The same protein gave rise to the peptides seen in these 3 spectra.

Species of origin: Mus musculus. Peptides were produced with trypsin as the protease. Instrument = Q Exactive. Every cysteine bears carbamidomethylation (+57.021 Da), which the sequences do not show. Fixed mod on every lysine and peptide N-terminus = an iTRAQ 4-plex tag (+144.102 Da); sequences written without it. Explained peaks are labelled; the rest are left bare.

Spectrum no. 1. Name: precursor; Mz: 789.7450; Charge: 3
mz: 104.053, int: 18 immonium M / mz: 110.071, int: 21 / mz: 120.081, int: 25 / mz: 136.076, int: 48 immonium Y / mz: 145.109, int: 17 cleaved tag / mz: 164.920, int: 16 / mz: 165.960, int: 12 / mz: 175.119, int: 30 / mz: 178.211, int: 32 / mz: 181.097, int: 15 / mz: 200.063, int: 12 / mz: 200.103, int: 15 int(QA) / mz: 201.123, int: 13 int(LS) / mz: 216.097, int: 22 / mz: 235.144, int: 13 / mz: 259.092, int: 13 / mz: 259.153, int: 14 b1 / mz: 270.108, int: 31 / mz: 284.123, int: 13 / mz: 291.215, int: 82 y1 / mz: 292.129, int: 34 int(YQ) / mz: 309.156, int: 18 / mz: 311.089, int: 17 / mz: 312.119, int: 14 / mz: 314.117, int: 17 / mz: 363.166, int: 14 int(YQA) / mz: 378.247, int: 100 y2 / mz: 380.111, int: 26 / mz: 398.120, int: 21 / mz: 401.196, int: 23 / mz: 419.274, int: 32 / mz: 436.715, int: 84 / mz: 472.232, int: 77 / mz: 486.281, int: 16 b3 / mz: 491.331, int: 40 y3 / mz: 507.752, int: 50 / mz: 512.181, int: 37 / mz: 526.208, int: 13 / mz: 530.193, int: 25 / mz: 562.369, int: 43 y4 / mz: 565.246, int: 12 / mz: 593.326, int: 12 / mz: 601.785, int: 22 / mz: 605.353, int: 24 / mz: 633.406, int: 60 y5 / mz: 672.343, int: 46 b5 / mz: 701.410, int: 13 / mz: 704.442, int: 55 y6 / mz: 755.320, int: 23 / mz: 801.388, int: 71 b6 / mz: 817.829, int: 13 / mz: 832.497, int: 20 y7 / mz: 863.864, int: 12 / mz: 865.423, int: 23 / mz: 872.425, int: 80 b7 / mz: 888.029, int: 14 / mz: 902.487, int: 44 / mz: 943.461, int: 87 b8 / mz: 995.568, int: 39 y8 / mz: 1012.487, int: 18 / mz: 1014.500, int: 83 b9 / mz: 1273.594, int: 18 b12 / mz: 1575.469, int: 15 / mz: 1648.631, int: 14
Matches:
- NINADEAAAMGAVYQAAALSK [confident, 99%]

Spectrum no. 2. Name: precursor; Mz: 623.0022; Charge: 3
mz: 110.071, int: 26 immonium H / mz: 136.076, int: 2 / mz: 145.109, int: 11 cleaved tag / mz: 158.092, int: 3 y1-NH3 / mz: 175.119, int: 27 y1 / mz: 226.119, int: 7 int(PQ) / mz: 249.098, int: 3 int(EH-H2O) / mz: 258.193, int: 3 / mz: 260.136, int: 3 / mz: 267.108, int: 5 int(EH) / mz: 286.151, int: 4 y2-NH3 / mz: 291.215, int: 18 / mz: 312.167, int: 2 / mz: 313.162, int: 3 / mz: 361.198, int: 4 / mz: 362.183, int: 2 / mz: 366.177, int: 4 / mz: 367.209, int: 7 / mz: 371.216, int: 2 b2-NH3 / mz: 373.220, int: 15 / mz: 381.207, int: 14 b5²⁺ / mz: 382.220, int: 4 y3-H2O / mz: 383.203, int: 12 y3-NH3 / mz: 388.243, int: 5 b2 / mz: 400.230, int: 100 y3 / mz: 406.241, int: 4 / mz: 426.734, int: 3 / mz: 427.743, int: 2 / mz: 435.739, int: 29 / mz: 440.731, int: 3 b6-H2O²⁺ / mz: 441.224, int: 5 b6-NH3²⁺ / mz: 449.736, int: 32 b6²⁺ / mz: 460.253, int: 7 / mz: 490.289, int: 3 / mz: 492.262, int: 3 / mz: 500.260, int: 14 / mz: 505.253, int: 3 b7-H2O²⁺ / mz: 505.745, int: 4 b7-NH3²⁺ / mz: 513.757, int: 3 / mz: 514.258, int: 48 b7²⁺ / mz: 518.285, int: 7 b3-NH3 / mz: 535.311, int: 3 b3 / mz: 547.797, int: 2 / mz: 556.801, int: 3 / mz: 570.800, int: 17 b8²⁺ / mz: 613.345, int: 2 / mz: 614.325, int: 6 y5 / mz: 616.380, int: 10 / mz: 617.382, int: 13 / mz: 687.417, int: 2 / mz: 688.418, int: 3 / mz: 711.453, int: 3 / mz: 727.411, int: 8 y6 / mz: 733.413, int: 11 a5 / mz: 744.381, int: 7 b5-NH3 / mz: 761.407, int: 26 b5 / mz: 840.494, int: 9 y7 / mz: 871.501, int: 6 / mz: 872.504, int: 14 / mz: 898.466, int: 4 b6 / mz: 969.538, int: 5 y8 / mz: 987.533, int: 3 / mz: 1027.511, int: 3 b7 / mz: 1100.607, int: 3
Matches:
- SRFPEHELIVDPQR [confident, 99%]

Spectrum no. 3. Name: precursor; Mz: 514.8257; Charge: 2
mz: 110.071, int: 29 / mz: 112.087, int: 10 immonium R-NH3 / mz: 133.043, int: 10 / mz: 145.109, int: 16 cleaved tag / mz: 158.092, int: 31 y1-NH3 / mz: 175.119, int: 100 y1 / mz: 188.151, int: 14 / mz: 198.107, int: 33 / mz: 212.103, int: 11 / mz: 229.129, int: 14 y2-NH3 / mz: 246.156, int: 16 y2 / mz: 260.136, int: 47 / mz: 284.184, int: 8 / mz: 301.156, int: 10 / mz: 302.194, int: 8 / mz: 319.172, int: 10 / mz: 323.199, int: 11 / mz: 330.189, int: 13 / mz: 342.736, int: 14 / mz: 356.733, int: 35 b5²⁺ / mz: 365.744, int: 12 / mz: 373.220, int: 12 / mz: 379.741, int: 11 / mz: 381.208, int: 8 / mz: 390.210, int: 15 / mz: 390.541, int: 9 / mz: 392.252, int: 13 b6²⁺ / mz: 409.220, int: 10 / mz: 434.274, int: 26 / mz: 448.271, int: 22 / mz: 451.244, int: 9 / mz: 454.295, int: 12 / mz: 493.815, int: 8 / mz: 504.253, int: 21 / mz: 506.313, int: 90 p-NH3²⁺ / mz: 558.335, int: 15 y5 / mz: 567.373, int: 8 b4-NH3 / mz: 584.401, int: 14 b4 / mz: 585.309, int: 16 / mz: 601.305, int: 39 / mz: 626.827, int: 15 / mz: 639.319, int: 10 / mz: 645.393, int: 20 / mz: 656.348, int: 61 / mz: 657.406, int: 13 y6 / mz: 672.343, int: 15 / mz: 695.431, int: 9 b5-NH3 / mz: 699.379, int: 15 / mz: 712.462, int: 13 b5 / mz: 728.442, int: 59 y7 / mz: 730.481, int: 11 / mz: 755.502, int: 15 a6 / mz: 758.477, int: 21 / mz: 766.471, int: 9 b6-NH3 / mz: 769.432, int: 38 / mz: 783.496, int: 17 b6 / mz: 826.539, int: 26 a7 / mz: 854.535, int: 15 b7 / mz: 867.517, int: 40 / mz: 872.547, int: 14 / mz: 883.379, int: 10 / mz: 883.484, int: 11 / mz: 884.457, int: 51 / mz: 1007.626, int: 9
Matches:
- RAVLQAAR [confident, 99%]

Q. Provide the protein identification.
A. Hypoxia up-regulated protein 1 (Hyou1, Q9JKR6).

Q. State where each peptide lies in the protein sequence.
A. SRFPEHELIVDPQR (118-131), RAVLQAAR (186-193), NINADEAAAMGAVYQAAALSK (408-428).

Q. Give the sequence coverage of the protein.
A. 43 of 999 residues, which is 4%.